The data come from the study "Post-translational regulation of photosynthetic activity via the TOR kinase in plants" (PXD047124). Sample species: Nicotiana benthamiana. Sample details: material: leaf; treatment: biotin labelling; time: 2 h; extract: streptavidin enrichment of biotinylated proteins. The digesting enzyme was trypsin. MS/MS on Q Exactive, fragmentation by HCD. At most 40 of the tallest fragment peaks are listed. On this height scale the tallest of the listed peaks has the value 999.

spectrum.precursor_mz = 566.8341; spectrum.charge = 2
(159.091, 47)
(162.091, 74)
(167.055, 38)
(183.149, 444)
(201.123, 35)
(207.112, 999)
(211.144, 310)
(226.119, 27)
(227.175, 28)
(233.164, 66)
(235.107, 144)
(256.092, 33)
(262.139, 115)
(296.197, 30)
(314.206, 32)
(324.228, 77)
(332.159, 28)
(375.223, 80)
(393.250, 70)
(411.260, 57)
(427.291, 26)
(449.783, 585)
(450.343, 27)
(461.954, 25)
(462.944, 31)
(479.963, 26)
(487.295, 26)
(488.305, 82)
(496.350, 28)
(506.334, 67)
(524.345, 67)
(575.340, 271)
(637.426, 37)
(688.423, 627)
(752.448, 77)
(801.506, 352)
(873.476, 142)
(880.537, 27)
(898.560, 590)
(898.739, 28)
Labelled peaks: 262.139 [y2+] | 375.223 [y3+] | 488.305 [y4+] | 575.340 [y5+] | 688.423 [y6+] | 801.506 [y7+] | 898.560 [y8+] | 449.783 [y8++] | 235.107 [b2+] | 332.159 [b3+] | 207.112 [a2+] | 183.149 [int(PL-CO)] | 201.123 [int(LS)] | 211.144 [int(PL)] | 227.175 [int(LL)] | 296.197 [int(LLS-H2O)] | 314.206 [int(LLS)] | 324.228 [int(PLL)] | 411.260 [int(PLLS)] | 427.291 [int(LLSL)] | 524.345 [int(PLLSL)] | 637.426 [int(PLLSLI)]
Match: SFPLLSLIDK
Reliability: 0.50
Competing matches: SFPLLSLLDK 0.50